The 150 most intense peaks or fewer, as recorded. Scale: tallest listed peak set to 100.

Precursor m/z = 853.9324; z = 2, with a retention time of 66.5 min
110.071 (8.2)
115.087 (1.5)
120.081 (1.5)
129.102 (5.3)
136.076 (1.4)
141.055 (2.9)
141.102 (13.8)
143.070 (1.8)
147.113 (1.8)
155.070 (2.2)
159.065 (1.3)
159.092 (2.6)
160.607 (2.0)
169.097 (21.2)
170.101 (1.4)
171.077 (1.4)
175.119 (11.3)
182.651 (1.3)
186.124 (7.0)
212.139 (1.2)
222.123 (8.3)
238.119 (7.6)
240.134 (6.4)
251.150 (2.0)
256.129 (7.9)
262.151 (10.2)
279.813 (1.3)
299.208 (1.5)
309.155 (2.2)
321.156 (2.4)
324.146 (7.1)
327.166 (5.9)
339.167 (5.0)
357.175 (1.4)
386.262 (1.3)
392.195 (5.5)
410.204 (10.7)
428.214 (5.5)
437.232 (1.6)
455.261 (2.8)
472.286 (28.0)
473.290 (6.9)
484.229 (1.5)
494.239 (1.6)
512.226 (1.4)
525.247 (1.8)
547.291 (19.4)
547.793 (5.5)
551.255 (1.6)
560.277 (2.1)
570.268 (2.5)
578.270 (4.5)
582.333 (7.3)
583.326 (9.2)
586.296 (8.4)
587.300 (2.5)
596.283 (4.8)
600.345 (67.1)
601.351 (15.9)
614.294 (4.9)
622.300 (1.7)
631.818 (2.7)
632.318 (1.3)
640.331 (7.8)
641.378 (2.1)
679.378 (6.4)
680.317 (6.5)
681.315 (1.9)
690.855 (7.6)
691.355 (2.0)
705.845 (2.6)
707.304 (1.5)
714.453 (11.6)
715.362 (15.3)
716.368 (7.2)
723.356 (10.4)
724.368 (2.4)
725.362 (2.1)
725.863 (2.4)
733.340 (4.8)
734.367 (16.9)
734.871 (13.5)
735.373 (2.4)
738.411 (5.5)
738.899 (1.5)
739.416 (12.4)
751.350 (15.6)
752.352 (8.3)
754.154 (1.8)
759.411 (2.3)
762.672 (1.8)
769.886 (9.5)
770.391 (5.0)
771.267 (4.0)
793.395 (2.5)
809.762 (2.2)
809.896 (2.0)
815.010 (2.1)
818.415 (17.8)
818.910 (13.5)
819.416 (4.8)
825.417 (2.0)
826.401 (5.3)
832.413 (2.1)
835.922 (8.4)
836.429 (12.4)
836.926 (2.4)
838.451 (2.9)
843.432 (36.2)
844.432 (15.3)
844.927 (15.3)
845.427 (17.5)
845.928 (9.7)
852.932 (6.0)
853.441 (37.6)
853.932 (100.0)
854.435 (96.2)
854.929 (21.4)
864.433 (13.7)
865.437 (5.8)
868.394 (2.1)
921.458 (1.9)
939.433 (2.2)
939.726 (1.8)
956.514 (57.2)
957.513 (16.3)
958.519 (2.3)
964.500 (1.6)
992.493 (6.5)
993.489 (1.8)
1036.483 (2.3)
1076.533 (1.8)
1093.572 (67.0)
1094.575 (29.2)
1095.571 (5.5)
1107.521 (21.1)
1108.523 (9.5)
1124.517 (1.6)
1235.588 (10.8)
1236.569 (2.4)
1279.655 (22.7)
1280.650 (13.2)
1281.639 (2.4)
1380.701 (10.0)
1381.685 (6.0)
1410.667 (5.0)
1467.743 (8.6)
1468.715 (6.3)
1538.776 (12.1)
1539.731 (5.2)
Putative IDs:
#1 APASTWHLQDQPISR | 99%
PTMs: none | Theoretical neutral mass: 1705.8536 Da | Mass error: -2.0 ppm | Cleavages seen: 13 of 14 | Protein match: Golgi-associated RAB2 interactor protein 5B (GARIN5B, Q8N5Q1) | Protein positions: 180-194 | Taxon: Homo sapiens
Peak assignments: y1 at 175.12; y2 at 262.15; y4 at 472.29; y5 at 600.35; y7 at 843.43; y8 at 956.51; y9 at 1093.57; y9++ at 547.29; y10 at 1279.66; y10++ at 640.33; y11 at 1380.70; y11++ at 690.86; y12 at 1467.74; y12++ at 734.37; y13 at 1538.78; y13++ at 769.89; y14++ at 818.42; b2 at 169.10; b3 at 240.13; b4 at 327.17; b5 at 428.21; b6 at 614.29; b7 at 751.35; b8 at 864.43; b9 at 992.49; b10 at 1107.52; b11 at 1235.59; b13++ at 723.36; y4-NH3 at 455.26; y5-H2O at 582.33; y5-NH3 at 583.33; y7-H2O at 825.42; y7-NH3 at 826.40; y10-NH3++ at 631.82; y12-H2O++ at 725.36; y12-NH3++ at 725.86; y14-NH3++ at 809.90; b3-H2O at 222.12; b4-H2O at 309.16; b5-H2O at 410.20; b6-H2O at 596.28; b7-H2O at 733.34; a2 at 141.10; a3 at 212.14; a6 at 586.30; a9 at 964.50; prec-NH3++ at 845.43; prec++ at 853.93; internal-PAS-H2O at 238.12; internal-HL at 251.15; internal-PAS at 256.13; internal-WH at 324.15; internal-LQD at 357.18; internal-WHL at 437.23; internal-HLQD at 494.24; internal-STWH at 512.23; internal-PASTWH at 680.32; immonium H at 110.07; immonium W at 159.09; b2 13C at 170.10; y4 13C at 473.29; y9++ 13C at 547.79; a6 13C at 587.30; y5 13C at 601.35; y10-NH3++ 13C at 632.32; internal-PASTWH 13C at 681.32; y11++ 13C at 691.36; y12++ 13C at 734.87; y12++ 13C2 at 735.37; b7 13C at 752.35; y13++ 13C at 770.39; y14++ 13C at 818.91; y14++ 13C2 at 819.42; y7 13C at 844.43; prec-NH3++ 13C at 845.93; prec++ 13C at 854.44; prec++ 13C2 at 854.93; b8 13C at 865.44; y8 13C at 957.51; y8 13C2 at 958.52; b9 13C at 993.49; y9 13C at 1094.58; y9 13C2 at 1095.57; b10 13C at 1108.52; y10 13C at 1280.65

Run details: The material is from Homo sapiens. Sample conditions: material: ejaculated spermatozoa. Fragmentation | HCD.